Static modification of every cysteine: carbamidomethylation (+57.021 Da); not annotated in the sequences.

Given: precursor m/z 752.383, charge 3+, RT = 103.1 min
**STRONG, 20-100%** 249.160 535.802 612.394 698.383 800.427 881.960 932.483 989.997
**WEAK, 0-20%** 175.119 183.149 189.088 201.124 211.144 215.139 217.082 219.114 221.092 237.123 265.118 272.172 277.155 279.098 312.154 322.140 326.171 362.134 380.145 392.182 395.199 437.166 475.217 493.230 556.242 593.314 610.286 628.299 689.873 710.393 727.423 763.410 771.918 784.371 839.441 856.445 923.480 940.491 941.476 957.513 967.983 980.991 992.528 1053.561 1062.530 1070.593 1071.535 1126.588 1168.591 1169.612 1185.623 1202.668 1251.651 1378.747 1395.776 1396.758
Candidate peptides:
1. LYDTYGFPLDLTEDALRPR (prob. 99%)
Calculated monoisotopic mass: 2254.1270 Da
Backbone bonds with an ion: 14 of 18
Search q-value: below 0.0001
Observed mass: 2254.127 Da
Order not fixed by the main ion series: P8-L9, T12-E13, A15-R17
Peaks accounted for:
m/z 175.12: y(1) +R
m/z 272.17: y(2) +P
m/z 612.39: y(5) +ALR
m/z 727.42: y(6) +D
m/z 957.51: y(8) +TE
m/z 1070.59: y(9) +L
m/z 535.80: y(9)++
m/z 1185.62: y(10) +D
m/z 593.31: y(10)++
m/z 698.38: y(12)++ +PL
m/z 771.92: y(13)++ +F
m/z 800.43: y(14)++ +G
m/z 881.96: y(15)++ +Y
m/z 932.48: y(16)++ +T
m/z 990.00: y(17)++ +D
m/z 1071.54: y(18)++ +Y
m/z 277.16: b(2) +LY
m/z 392.18: b(3) +D
m/z 493.23: b(4) +T
m/z 710.39: y(6)-NH3
m/z 839.44: y(7)-NH3
m/z 940.49: y(8)-NH3
m/z 1053.56: y(9)-NH3
m/z 1168.59: y(10)-NH3
m/z 689.87: y(12)-NH3++
m/z 763.41: y(13)-NH3++
m/z 923.48: y(16)-H2O++
m/z 980.99: y(17)-H2O++
m/z 1062.53: y(18)-H2O++
m/z 475.22: b(4)-H2O
m/z 249.16: a(2)
m/z 183.15: internal PL-CO
m/z 189.09: internal DT-CO
m/z 211.14: internal PL
m/z 215.14: internal LT
m/z 217.08: internal DT
m/z 221.09: internal YG
m/z 237.12: internal TY-CO
m/z 265.12: internal TY
m/z 279.10: internal YD
m/z 322.14: internal TYG
m/z 326.17: internal PLD
m/z 362.13: internal YDT-H2O
m/z 380.15: internal YDT
m/z 437.17: internal DTYG

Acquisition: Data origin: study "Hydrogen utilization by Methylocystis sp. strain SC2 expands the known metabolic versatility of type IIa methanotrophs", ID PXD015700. Taxon: Methylocystis hydrogenophila. Sample conditions: strain: SC2; material: cells. Digestion: trypsin. Mass spectrometer: Q Exactive.